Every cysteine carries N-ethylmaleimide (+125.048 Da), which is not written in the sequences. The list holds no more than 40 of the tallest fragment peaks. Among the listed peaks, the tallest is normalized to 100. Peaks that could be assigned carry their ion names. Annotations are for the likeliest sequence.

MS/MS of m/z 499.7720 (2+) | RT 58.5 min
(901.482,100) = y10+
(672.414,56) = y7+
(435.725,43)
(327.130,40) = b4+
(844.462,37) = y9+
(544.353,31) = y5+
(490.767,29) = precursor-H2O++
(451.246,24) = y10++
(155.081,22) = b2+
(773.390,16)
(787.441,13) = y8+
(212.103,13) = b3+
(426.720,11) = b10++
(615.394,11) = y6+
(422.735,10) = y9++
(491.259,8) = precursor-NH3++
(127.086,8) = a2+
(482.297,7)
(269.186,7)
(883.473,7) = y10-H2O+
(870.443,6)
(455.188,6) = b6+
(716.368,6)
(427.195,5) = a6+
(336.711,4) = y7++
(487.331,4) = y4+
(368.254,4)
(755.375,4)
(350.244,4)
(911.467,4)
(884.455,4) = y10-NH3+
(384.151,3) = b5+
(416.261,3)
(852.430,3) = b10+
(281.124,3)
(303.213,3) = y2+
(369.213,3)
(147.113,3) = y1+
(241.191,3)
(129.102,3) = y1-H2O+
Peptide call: PGGDGAGALRK, firm
Mods: none | Chemical formula: C41H71N15O14 | Share of listed intensity explained: 80% | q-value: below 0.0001 | Observed mass: 997.529 Da | Peptide ends: one end was not made by the enzyme | Residues whose order the peaks leave open: A8-L9

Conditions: Species in the dataset: Yarrowia lipolytica and Rhodotorula toruloides. Recorded for this sample: strain: IFO0880; material: cells; method: label-free data-dependent acquisition, Orbitrap Fusion Lumos. The protein sample was treated with trypsin for digestion. Fragmented by HCD.